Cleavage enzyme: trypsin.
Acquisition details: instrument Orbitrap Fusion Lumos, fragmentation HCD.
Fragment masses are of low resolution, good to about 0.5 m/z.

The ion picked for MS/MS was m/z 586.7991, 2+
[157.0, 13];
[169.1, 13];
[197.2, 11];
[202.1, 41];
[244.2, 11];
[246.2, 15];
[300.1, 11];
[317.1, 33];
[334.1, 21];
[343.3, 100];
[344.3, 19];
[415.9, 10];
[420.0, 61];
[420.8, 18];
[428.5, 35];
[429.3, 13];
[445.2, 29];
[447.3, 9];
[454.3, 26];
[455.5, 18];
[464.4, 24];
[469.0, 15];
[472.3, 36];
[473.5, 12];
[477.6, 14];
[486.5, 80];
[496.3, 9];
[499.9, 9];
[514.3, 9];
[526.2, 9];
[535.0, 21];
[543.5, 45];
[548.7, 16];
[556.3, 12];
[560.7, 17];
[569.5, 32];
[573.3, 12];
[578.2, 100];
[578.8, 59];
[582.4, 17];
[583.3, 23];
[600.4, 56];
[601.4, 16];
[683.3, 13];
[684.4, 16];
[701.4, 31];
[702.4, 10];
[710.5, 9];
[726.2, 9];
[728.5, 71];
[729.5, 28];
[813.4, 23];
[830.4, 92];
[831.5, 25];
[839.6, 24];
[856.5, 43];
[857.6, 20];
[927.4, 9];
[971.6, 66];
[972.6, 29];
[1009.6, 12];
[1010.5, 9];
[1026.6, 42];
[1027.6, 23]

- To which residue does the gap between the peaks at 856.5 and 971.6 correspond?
  Gap: 115.1 | Match: aspartate (D) | Residue mass: 115.0

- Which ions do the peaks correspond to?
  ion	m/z
y2 +VK	246.2
y3 +P	343.3
y4 +E	472.3
y5 +Q	600.4
y6 +K	728.5
y7 +Q	856.5
y8 +D	971.6
y8^2	486.5
y9^2 +N	543.5
b2 +SN	202.1
b3 +D	317.1
b4 +Q	445.2
b5 +K	573.3
b6 +Q	701.4
b7 +E	830.4
b7^2	415.9
b8 +P	927.4
b8^2	464.4
b9 +V	1026.6
y4-H2O	454.3
y5-H2O	582.4
y5-NH3	583.3
y6-H2O	710.5
b3-NH3	300.1
b5-NH3	556.3
b6-H2O	683.3
b6-NH3	684.4
b7-NH3	813.4
b9-NH3	1009.6
parent-H2O^2	578.2
y4 13C	473.5
y5 13C	601.4
b6 13C	702.4
y6 13C	729.5
b7 13C	831.5
y7 13C	857.6
y8 13C	972.6
b9-NH3 13C	1010.5
b9 13C	1027.6

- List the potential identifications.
  SNDQKQEPVK (99%)

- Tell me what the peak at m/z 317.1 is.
  You are looking at b3 at m/z 317.1, which corresponds to the first 3 residues (SND), charge 1+.

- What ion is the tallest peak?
  Peak at m/z 343.3, assigned y3: the last 3 residues (PVK), charge 1+.